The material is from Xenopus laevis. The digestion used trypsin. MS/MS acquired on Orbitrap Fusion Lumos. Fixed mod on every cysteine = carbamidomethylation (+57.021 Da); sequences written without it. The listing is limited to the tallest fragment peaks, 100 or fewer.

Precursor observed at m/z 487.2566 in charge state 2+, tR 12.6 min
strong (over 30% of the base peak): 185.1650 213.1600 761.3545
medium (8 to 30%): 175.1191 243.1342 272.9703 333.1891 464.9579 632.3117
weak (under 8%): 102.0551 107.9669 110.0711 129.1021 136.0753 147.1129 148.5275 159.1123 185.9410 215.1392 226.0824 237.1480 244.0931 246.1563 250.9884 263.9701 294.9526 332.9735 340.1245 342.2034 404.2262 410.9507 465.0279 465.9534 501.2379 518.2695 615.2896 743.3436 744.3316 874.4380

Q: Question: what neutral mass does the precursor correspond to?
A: Evaluating 2 × (m/z − 1.00728) gives 972.499 Da.

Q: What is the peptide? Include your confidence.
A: VLENNASAR - 0.99

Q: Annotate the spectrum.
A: 185.1650 [a2], 761.3545 [y7], 213.1600 [b2], 632.3117 [y6], 333.1891 [y3], 175.1191 [y1], 243.1342 [int. LE], 215.1392 [int. LE-CO], 404.2262 [y4], 874.4380 [y8], 518.2695 [y5], 246.1563 [y2], 744.3316 [y7-NH3], 102.0551 [immonium E], 743.3436 [y7-H2O], 615.2896 [y6-NH3], 226.0824 [int. EN-H2O], 342.2034 [b3], 244.0931 [int. EN], 501.2379 [y5-NH3]

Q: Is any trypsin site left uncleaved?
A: None present.

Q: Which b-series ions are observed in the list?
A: b2 and b3.